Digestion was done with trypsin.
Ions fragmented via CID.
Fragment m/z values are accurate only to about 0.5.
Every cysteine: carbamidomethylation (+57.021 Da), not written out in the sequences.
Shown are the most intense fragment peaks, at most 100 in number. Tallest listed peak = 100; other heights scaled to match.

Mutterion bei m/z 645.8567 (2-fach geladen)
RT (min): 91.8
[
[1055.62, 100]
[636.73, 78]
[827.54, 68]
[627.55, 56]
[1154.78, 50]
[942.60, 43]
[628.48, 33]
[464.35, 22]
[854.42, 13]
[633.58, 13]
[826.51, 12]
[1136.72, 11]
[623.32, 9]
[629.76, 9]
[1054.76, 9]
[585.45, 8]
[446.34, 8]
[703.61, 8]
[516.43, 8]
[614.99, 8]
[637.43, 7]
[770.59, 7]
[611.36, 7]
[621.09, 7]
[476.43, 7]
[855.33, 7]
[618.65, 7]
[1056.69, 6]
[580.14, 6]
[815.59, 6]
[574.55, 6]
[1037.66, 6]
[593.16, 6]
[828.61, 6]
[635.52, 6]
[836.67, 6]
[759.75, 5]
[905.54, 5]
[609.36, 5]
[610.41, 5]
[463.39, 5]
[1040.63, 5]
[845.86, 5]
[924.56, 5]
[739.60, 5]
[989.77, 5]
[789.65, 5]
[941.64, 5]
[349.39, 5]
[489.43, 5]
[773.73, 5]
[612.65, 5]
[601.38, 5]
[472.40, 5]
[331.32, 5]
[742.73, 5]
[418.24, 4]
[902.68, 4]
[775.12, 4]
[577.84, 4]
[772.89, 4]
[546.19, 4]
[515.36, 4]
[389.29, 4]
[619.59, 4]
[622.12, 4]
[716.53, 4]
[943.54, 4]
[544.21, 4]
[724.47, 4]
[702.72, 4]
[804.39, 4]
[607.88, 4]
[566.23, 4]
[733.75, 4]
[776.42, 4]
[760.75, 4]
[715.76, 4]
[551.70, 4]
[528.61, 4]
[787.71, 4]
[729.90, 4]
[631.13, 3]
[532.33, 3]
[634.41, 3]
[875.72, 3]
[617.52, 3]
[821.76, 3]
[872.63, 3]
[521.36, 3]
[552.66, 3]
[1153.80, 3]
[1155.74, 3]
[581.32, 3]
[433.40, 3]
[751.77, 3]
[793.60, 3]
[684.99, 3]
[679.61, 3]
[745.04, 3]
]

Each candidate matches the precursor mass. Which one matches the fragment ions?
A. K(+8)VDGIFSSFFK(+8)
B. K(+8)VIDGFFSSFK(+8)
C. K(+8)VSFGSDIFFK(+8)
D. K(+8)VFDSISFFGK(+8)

B fits best.

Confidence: confident
Ions assigned: 389.29 (y3); 476.43 (y4); 623.32 (y5); 770.59 (y6); 827.54 (y7); 942.60 (y8); 1055.62 (y9); 1154.78 (y10); 349.39 (b3); 464.35 (b4); 521.36 (b5); 815.59 (b7); 902.68 (b8); 1136.72 (b10); 924.56 (y8-H2O); 1037.66 (y9-H2O); 331.32 (b3-H2O); 446.34 (b4-H2O); 636.73 (parent-H2O++); 828.61 (y7 isotope); 943.54 (y8 isotope); 1056.69 (y9 isotope); 1155.74 (y10 isotope)